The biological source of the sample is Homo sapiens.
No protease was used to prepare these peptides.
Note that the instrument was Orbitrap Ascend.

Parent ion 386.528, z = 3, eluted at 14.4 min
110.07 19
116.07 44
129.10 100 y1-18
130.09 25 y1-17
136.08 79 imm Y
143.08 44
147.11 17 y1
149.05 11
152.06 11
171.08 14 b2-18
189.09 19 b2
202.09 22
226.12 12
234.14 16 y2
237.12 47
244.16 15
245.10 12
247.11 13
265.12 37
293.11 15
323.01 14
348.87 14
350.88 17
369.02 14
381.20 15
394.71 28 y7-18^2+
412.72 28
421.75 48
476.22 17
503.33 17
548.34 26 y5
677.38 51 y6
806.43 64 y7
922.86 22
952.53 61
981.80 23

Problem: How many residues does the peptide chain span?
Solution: The peptide is 10 residues long.

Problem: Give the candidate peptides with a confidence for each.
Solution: STYEESKVSK (almost certain)

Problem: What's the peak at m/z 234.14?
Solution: The identity of the m/z 234.14 peak is y2: the last 2 residues (SK), charge 1+.

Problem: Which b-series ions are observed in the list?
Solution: b2.

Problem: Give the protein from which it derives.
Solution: Zinc finger protein 148 (ZNF148, Q9UQR1), residues 415 to 424.

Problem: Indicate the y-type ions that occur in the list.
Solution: y1, y2, y5, y6 and y7.